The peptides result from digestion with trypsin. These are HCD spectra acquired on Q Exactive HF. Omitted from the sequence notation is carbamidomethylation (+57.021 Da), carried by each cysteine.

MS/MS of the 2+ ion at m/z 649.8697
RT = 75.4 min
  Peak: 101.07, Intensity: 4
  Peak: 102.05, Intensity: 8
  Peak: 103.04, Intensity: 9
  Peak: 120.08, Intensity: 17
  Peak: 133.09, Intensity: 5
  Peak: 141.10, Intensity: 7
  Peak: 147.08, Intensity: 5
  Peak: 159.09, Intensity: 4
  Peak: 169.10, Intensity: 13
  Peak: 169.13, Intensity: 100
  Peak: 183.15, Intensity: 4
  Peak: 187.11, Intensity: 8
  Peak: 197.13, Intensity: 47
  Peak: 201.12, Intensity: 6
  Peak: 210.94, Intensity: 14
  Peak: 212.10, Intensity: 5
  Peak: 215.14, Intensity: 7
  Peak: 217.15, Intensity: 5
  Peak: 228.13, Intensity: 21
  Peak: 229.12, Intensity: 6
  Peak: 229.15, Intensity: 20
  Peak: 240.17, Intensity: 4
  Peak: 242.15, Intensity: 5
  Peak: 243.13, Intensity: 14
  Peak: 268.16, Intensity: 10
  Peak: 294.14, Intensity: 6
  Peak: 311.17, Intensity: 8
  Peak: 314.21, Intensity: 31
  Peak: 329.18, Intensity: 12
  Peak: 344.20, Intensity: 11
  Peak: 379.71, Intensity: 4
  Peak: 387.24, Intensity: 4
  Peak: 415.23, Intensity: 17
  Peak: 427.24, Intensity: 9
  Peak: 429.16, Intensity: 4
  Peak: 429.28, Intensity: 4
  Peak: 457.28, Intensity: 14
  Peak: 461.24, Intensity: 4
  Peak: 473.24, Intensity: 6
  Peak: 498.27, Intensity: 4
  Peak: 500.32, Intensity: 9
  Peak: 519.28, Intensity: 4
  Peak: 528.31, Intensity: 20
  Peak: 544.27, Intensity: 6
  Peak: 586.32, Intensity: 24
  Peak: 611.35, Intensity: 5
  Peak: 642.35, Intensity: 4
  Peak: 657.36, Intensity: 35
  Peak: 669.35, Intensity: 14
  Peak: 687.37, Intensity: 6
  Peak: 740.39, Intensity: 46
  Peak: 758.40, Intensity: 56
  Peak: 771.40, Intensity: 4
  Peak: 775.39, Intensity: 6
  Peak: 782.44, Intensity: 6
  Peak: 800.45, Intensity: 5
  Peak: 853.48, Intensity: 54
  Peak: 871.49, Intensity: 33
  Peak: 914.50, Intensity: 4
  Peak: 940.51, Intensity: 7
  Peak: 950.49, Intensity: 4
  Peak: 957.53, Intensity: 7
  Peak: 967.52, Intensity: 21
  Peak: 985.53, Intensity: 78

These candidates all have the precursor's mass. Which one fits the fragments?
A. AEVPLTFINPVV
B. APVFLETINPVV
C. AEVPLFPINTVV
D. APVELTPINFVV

The peptide is APVFLETINPVV (B). Matches among the b and y ions: 5 for A, 10 for B, 2 for C and 3 for D.

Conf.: 98%
Ion assignments:
217.15	y2
314.21	y3
169.10	b2
268.16	b3
415.23	b4
528.31	b5
657.36	b6
758.40	b7
871.49	b8
985.53	b9
740.39	b7-H2O
853.48	b8-H2O
967.52	b9-H2O
141.10	a2
240.17	a3
387.24	a4
500.32	a5
957.53	a9
169.13	int. PV-CO
197.13	int. PV
212.10	int. NP
215.14	int. TI
228.13	int. IN
243.13	int. LE
311.17	int. NPV
329.18	int. TIN
344.20	int. PVF
457.28	int. PVFL
586.32	int. PVFLE
687.37	int. PVFLET
102.05	Imm-E
120.08	Imm-F